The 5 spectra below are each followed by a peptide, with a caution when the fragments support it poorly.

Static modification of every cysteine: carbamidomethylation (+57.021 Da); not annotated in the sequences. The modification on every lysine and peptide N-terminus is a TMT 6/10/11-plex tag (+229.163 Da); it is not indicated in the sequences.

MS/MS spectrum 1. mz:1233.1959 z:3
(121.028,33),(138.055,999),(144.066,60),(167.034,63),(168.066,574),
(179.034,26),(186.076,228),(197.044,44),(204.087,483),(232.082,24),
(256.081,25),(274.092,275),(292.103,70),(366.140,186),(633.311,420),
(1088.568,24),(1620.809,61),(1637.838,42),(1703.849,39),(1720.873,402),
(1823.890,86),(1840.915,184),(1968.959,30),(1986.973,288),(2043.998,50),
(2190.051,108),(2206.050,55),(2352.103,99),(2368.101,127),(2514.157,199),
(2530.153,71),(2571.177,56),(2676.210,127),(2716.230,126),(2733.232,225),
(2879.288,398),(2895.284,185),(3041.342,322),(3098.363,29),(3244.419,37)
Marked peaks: none
Rank 1: none found

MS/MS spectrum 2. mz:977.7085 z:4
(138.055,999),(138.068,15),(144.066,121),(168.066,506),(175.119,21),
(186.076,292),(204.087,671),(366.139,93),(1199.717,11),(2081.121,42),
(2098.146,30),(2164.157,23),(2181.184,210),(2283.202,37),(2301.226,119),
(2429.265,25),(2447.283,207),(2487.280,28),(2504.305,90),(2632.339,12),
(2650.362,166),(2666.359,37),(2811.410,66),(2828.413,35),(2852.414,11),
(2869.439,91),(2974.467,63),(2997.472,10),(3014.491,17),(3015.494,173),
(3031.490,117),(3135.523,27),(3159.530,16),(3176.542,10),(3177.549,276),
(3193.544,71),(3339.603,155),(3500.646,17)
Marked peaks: none
Rank 1: no peptide assigned

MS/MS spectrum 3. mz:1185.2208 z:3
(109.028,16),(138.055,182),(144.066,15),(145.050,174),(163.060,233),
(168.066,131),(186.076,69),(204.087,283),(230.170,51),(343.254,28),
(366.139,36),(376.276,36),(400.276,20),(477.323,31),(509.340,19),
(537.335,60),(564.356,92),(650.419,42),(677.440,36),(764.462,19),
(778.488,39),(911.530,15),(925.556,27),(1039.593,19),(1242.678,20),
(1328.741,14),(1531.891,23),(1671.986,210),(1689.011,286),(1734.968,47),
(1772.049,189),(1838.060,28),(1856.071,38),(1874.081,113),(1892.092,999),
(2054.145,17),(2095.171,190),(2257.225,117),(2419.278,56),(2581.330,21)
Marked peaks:
y(1) +K	376.276
y(2) +T	477.323
y(3) +S	564.356
y(4) +I	677.440
y(5) +T	778.488
y(6) +F	925.556
y(7) +N	1039.593
b(1) +L	343.254
b(2) +G	400.276
b(3) +H	537.335
b(4) +I	650.419
b(5) +N	764.462
b(6) +F	911.530
y(10)-H2O	1328.741
a(3)	509.340
oxonium HexNAc fragment	138.055
oxonium HexNAc fragment	144.066
oxonium HexNAc-2H2O	168.066
oxonium HexNAc-H2O	186.076
oxonium HexNAc	204.087
oxonium HexHexNAc	366.139
Y0	1689.011
Y1	1892.092
Y2	2095.171
Y3	2257.225
Y4	2419.278
Y5	2581.330
cleaved tag	230.170
Rank 1: LGHIN(HexNAc2Hex9)FTISTK
Estimated confidence: 90%

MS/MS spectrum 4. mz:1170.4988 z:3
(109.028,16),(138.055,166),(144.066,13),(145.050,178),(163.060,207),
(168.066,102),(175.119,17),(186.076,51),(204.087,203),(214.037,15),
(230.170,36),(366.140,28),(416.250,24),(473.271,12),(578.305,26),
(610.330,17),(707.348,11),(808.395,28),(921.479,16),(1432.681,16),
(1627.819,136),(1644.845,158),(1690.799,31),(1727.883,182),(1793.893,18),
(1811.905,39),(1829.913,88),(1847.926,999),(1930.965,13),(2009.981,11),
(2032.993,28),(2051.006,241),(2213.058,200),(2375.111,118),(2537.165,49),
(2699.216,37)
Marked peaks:
y(1) +R	175.119
y(4) +FQQ	578.305
y(5) +E	707.348
y(6) +T	808.395
y(7) +I	921.479
b(1) +W	416.250
b(2) +G	473.271
b(3) +H	610.330
oxonium HexNAc fragment	138.055
oxonium HexNAc fragment	144.066
oxonium HexNAc-2H2O	168.066
oxonium HexNAc-H2O	186.076
oxonium HexNAc	204.087
oxonium HexHexNAc	366.140
Y0	1644.845
Y1	1847.926
Y2	2051.006
Y3	2213.058
Y4	2375.111
Y5	2537.165
cleaved tag	230.170
Rank 1: WGHN(HexNAc2Hex9)ITEFQQR
Estimated confidence: 90%

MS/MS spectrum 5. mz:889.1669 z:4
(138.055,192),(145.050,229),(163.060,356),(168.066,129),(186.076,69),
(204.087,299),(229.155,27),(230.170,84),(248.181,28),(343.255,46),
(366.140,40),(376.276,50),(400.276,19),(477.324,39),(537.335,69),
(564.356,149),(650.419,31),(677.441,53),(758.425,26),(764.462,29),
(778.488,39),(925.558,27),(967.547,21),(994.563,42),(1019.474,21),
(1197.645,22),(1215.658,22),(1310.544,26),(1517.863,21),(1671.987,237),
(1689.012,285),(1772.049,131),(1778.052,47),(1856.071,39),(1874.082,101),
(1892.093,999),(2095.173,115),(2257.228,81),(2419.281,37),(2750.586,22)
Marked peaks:
y(1) +K	376.276
y(2) +T	477.324
y(3) +S	564.356
y(4) +I	677.441
y(5) +T	778.488
y(6) +F	925.558
b(1) +L	343.255
b(2) +G	400.276
b(3) +H	537.335
b(4) +I	650.419
b(5) +N	764.462
b(7)-H2O	994.563
oxonium HexNAc fragment	138.055
oxonium HexNAc-2H2O	168.066
oxonium HexNAc-H2O	186.076
oxonium HexNAc	204.087
oxonium HexHexNAc	366.140
Y0	1689.012
Y1	1892.093
Y2	2095.173
Y3	2257.228
Y4	2419.281
cleaved tag	230.170
Rank 1: LGHIN(HexNAc2Hex9)FTISTK
Estimated confidence: 90%

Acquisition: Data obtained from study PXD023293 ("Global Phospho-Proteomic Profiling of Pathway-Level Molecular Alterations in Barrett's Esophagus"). Derived from Homo sapiens. Pilot study mapping proteome and phosphoproteome changes in Barrett's esophagus lesions versus paired adjacent normal squamous tissue and biopsies from non-Barrett's patients. Two cohorts of ten biopsies each (discovery, deeply fractionated; validation, shallow) were TMT-multiplexed, with phosphopeptide enrichment. enzyme=trypsin. The instrument in this experiment was Q Exactive HF-X. Peaks come from MaxQuant's processed lists, in which most multiply charged fragments are given as 1+.